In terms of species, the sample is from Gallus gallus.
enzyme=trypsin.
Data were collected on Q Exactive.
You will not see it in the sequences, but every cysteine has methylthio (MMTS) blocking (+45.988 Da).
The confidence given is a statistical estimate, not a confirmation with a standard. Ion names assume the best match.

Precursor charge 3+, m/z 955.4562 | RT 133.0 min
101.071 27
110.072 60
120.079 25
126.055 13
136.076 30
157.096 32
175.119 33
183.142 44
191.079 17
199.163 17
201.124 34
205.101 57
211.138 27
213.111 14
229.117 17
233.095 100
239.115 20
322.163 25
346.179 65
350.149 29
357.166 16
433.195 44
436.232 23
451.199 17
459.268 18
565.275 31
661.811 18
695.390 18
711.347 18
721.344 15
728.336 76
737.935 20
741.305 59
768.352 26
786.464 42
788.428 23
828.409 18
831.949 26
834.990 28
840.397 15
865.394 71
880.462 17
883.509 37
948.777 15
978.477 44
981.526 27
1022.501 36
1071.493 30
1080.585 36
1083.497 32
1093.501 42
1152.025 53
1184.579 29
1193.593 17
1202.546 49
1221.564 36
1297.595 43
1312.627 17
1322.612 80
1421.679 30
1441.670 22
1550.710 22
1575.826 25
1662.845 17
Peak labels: b2 (233.095) | y10 (1322.612) | y5 (728.336) | y6 (865.394) | b3 (346.179) | imm. H (110.072) | a2 (205.101) | y7 (978.477) | y6^2 (433.195) | b11-17 (1297.595) | y8 (1093.501) | y9 (1221.564) | int VT (201.124) | y1 (175.119) | y4 (565.275) | imm. Y (136.076) | y11 (1421.679) | imm. Q (101.071) | imm. F (120.079) | y3 (436.232) | y12 (1550.710) | int TH (239.115) | y10^2 (661.811) | y11^2 (711.347) | int DL (229.117) | y20^3 (840.397)
Sequence: TMLVTHM(ox)QDLQEVTQDLHYENFR (prob. 75%); or TMLVTH(ox)MQDLQEVTQDLHYENFR (prob. 5%); or TM(ox)LVTHMQDLQEVTQDLHYENFR (prob. 5%)
The fragments leave the site open.
Protein: Septin-2 (SEPTIN2, Q5ZMH1)
Position in protein: 277-299
Protein's organism: Gallus gallus